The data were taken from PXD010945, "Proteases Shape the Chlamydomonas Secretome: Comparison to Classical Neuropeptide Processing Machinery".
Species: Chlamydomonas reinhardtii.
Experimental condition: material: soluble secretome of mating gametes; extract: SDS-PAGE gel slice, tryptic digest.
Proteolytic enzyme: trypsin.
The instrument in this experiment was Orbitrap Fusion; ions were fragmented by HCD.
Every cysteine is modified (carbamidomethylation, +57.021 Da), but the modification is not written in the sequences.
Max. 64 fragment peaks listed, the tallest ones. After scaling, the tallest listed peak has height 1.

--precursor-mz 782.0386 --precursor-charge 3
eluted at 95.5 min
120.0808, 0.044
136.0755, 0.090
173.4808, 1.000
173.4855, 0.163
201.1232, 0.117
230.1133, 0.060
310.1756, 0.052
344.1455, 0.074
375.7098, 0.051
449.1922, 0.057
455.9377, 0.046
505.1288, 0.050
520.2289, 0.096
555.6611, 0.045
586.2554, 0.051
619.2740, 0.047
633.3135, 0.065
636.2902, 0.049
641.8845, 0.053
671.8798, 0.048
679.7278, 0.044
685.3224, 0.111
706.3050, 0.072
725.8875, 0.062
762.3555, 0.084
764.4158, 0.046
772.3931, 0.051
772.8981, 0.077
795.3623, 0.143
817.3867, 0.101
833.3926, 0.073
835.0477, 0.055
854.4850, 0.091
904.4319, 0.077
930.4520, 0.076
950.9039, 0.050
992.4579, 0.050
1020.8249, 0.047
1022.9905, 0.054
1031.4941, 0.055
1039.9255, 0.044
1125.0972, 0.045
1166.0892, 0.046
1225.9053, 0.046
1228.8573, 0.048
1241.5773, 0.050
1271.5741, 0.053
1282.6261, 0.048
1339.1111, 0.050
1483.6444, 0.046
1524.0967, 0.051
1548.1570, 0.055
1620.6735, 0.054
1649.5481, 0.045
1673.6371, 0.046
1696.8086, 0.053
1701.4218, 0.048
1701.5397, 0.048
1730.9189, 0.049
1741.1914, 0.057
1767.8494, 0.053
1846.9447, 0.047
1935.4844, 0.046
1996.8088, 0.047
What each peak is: 449.1922 (y3), 520.2289 (y4), 633.3135 (y5), 762.3555 (y6), 833.3926 (y7), 904.4319 (y8), 344.1455 (b3), 586.2554 (b11++), 685.3224 (b13++), 201.1232 (a2), 136.0755 (immonium Y)
Ranking:
1. DLDAAAYNHEAVVAAAELACNR (90%)
Elemental formula: C98H154N30O35S | Precursor error: +1.1 ppm | Protein: MI domain-containing protein (CHLRE_09g415800v5, A0A2K3DG12) | Residues: 649-670 | Stretches of unproven order: D1-D3, A4-A11, C20-R22